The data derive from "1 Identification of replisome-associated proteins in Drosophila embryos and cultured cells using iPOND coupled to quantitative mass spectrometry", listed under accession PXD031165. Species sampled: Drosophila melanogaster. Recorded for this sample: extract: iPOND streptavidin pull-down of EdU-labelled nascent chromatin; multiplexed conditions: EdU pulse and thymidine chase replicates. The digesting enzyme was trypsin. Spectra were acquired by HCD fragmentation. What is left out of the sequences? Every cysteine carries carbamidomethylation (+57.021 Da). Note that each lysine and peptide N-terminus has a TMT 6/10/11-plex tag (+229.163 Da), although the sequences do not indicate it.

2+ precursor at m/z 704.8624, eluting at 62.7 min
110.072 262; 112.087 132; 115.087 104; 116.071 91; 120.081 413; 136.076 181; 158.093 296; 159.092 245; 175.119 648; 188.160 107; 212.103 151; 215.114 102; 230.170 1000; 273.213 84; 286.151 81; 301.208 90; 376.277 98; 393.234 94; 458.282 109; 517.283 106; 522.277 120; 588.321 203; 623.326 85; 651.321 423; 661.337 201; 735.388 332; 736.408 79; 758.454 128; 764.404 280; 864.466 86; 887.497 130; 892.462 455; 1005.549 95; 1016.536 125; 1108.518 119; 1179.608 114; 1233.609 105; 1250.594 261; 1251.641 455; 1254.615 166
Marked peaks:
m/z 175.119: y(1)
m/z 1108.518: y(10)
m/z 301.208: b(1)
m/z 517.283: b(3)
m/z 588.321: b(4)
m/z 735.388: b(5)
m/z 158.093: y(1)-NH3
m/z 273.213: a(1)
m/z 112.087: imm. R-NH3
m/z 120.081: imm. F
m/z 159.092: imm. W
m/z 230.170: tag ion
Leading candidate: ASEAFWNGAAR
Match confidence: 99%
PTMs: only the fixed ones | Formula: C60[13C]4H94N17[15N]O18 | Mass error: +0.3 ppm | Share of listed intensity explained: 44% | Bond coverage: 5 of 10 | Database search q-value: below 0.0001 | Protein match: Aspartyl-tRNA synthetase, mitochondrial, isoform D (AspRS-m, M9PDL2) | Protein positions: 782-792 | Taxon: Drosophila melanogaster | Neutral mass: 1407.710 Da | Order not fixed by the main ion series: S2-E3, W6-A10